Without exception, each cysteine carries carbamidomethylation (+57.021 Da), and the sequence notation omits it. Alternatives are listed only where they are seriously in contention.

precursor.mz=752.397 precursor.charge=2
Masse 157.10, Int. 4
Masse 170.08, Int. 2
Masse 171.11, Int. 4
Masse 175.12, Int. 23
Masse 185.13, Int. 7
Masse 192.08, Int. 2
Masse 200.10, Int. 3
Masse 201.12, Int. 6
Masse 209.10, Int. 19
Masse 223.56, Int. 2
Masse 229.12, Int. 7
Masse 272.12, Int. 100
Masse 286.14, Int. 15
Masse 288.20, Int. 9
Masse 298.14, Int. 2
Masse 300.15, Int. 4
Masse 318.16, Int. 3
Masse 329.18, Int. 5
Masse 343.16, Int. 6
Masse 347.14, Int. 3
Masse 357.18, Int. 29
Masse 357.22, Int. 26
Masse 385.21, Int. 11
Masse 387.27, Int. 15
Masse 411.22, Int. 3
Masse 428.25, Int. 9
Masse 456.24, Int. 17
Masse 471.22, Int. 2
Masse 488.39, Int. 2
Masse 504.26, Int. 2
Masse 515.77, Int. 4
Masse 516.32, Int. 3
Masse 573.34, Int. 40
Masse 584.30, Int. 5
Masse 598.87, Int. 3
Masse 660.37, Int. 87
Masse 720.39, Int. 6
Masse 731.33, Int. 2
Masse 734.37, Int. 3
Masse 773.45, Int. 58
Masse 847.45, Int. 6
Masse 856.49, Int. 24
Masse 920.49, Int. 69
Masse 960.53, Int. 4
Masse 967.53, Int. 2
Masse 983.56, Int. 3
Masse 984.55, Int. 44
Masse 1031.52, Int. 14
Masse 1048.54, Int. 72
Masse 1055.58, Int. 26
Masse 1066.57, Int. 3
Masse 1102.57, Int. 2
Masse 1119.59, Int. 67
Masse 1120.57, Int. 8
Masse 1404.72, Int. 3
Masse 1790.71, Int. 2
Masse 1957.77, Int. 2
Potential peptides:
1) VGDLAQM[Oxidation]LSGEVLR | 99%
PTMs: oxidation on M7; Chemical formula: C63H110N18O22S; Backbone bonds with an ion: 13 of 13; Organism: Nitrososphaera viennensis; Order not shown by the fragments: none
Fragment ions:
ion	m/z
b2	157.10
y1	175.12
int(LA)	185.13
int(AQ)	200.10
int(LS)	201.12
int(DL)	229.12
b3	272.12
int(GDL)	286.14
y2	288.20
int(DLA)	300.15
int(AQM[Oxidation])	347.14
int(GDLA)	357.18
a4	357.22
b4	385.21
y3	387.27
a5	428.25
b5	456.24
y9-H2O(2+)	515.77
y4	516.32
y5	573.34
b6	584.30
y6	660.37
precursor-CH4SO(2+)	720.39
y7	773.45
y8-CH4SO	856.49
y8	920.49
y9-CH4SO	984.55
y9-NH3	1031.52
y9	1048.54
y10-CH4SO	1055.58
y10	1119.59
y13	1404.72

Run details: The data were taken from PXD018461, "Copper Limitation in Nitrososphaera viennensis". The sample was sourced from Nitrososphaera viennensis EN76. Experimental condition: strain: EN76; material: cells; treatment: copper limitation (TETA chelator); time: 13 days; extract: TRIzol protein extract. Protein digestion was performed with trypsin. MS used: Q Exactive Plus. Charge deconvolution was applied to those fragments whose charge was readable.